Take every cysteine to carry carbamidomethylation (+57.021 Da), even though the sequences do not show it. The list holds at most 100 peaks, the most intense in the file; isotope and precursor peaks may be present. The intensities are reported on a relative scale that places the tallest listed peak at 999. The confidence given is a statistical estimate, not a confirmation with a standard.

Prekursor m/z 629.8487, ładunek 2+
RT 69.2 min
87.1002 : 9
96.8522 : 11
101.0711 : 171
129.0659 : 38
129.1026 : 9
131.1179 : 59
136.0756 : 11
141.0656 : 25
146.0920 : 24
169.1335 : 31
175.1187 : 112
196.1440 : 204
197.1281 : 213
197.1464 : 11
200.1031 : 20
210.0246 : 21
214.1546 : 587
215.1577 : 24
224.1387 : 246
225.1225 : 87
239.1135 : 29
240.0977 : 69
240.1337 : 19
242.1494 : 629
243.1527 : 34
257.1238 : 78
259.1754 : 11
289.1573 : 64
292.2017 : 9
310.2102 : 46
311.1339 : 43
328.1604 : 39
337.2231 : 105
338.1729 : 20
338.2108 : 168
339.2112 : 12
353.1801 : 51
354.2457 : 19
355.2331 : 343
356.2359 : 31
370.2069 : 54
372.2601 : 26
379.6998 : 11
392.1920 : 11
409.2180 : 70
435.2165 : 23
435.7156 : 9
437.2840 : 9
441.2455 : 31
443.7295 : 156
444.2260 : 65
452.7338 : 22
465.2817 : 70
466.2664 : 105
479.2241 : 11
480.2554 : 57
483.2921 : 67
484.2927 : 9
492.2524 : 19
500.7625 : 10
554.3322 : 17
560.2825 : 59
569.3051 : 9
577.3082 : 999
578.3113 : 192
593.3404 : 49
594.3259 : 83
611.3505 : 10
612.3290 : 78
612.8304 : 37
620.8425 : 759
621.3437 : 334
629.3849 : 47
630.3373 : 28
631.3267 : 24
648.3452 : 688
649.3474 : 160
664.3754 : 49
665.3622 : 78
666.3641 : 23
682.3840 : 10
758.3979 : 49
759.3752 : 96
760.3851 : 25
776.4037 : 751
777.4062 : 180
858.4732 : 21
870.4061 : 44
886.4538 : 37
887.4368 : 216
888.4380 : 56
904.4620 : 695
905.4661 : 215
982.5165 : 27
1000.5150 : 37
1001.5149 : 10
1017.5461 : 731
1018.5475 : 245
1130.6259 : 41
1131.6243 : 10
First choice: QLLQQAPAAYR (confidence 99%)
Molecular formula: C56H91N17O16 | Monoisotopic mass: 1257.6830 Da | Precursor mass error: -0.1 ppm | Intensity explained: 86% | Bonds covered: 9 of 10 | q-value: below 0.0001 | Order taken from the database: A9-Y10
Labelled peaks: 175.1187: y1, 409.2180: y3, 480.2554: y4, 577.3082: y5, 289.1573: y5^2+, 648.3452: y6, 776.4037: y7, 904.4620: y8, 452.7338: y8^2+, 1017.5461: y9, 1130.6259: y10, 242.1494: b2, 355.2331: b3, 483.2921: b4, 611.3505: b5, 682.3840: b6, 392.1920: y3-NH3, 560.2825: y5-NH3, 759.3752: y7-NH3, 887.4368: y8-NH3, 1000.5150: y9-NH3, 500.7625: y9-NH3^2+, 224.1387: b2-H2O, 225.1225: b2-NH3, 337.2231: b3-H2O, 338.2108: b3-NH3, 465.2817: b4-H2O, 466.2664: b4-NH3, 593.3404: b5-H2O, 594.3259: b5-NH3, 664.3754: b6-H2O, 665.3622: b6-NH3, 101.0711: a1, 214.1546: a2, 620.8425: precursor-H2O^2+, 200.1031: internal-QA, 240.1337: internal-APA, 257.1238: internal-QQ, 328.1604: internal-QQA, 370.2069: internal-LQQ, 441.2455: internal-LQQA, 136.0756: Imm-Y, 215.1577: a2 isotope, 243.1527: b2 isotope, 339.2112: b3-NH3 isotope, 356.2359: b3 isotope, 484.2927: b4 isotope, 578.3113: y5 isotope, 621.3437: precursor-H2O^2+ isotope, 649.3474: y6 isotope, 666.3641: b6-NH3 isotope, 760.3851: y7-NH3 isotope, 777.4062: y7 isotope, 888.4380: y8-NH3 isotope, 905.4661: y8 isotope, 1001.5149: y9-NH3 isotope, 1018.5475: y9 isotope, 1131.6243: y10 isotope

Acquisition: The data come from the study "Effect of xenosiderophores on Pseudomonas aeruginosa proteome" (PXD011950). The sample analysed here came from Pseudomonas aeruginosa PAO1. Recorded for this sample: strain: PAO1; material: cell lysate; medium: iron-starvation medium. Enzymatic digestion was performed using trypsin. The mass spectrometer used for acquisition was Q Exactive.